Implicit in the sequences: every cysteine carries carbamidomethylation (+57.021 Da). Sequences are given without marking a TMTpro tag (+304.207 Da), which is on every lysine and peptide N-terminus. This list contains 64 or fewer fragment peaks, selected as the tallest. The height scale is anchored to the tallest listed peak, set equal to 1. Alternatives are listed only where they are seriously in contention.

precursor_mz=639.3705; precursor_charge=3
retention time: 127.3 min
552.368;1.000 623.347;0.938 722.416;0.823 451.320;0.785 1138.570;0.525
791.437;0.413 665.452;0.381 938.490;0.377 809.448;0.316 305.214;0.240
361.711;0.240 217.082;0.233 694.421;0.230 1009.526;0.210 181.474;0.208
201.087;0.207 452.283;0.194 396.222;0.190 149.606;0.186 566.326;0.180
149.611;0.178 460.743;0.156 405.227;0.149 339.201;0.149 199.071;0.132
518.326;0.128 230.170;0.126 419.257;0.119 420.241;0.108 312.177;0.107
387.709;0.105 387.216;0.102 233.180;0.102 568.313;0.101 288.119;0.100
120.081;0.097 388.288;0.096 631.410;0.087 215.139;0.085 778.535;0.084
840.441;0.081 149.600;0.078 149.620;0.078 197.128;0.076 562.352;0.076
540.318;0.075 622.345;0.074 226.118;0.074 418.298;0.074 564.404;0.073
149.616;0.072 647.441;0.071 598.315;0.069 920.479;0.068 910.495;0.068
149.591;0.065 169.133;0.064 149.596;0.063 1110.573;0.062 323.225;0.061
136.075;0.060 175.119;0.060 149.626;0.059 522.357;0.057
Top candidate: FNGVSEAELLTK - 0.99
Elemental formula: C74[13C]14H144N16[15N]4O26 | Precursor error: -0.8 ppm | Share of listed intensity explained: 67% | Cleavages seen: 11 of 11 | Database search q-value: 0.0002 | Stretches of unproven order: none
Identified fragments: 451.320 [y1]; 552.368 [y2]; 665.452 [y3]; 778.535 [y4]; 452.283 [b1]; 566.326 [b2]; 623.347 [b3]; 722.416 [b4]; 809.448 [b5]; 938.490 [b6]; 1009.526 [b7]; 1138.570 [b8]; 647.441 [y3-H2O]; 791.437 [b5-H2O]; 920.479 [b6-H2O]; 694.421 [a4]; 910.495 [a6]; 1110.573 [a8]; 197.128 [int(LT-H2O)]; 199.071 [int(SE-H2O)]; 201.087 [int(EA)]; 215.139 [int(LT)]; 217.082 [int(SE)]; 288.119 [int(SEA)]; 120.081 [imm F]; 305.214 [intact tag]

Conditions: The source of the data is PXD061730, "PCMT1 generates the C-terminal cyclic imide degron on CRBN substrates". Species in the dataset: Homo sapiens and Mus musculus. Experimental condition: run type: fraction series; material: hippocampus; tmt channels: wild type and Crbn knockout mice (4 each); fraction: 10. Enzyme: trypsin. Spectra were recorded on Orbitrap Eclipse using HCD fragmentation.